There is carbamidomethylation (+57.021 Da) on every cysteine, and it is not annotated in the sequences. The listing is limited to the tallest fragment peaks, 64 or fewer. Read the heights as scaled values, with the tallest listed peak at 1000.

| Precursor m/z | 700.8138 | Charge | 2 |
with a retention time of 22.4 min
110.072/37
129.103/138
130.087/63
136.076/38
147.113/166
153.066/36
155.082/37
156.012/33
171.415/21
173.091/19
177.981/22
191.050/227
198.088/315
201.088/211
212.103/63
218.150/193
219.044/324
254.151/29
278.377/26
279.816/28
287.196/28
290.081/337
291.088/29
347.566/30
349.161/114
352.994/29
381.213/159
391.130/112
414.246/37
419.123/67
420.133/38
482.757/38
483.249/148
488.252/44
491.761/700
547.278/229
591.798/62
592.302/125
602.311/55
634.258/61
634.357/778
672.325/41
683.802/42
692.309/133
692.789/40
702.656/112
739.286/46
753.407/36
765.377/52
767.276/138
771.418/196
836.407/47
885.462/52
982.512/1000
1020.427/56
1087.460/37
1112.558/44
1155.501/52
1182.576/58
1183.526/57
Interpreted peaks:
m/z 147.113: y1
m/z 218.150: y2
m/z 381.213: y3
m/z 634.357: y6
m/z 771.418: y7
m/z 885.462: y8
m/z 982.512: y9
m/z 491.761: y9 2+
m/z 1182.576: y11
m/z 591.798: y11 2+
m/z 129.103: y1-H2O
m/z 130.087: y1-NH3
m/z 483.249: y9-NH3 2+
m/z 547.278: y10-H2O 2+
m/z 155.082: int. PG
m/z 173.091: int. AE-CO
m/z 201.088: int. AE
m/z 212.103: int. PN
m/z 254.151: int. PGV
m/z 349.161: int. PNH
m/z 488.252: int. PGVYA
m/z 110.072: immonium H
m/z 136.076: immonium Y
m/z 592.302: y11 2+ iso1
Interpretation: GCAEPNHPGVYAK with an M+1 precursor (90%)
Calculated mass: 1398.6350 Da
Share of listed intensity explained: 62%
Cleavages seen: 8 of 12
Protein: Transmembrane protease serine 5 (TMPRSS5, Q9H3S3)
Neutral mass: 1399.613 Da (M+1 peak)

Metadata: The sample under study is from Homo sapiens. The enzyme used for digestion was trypsin. The peptide ions were fragmented by HCD.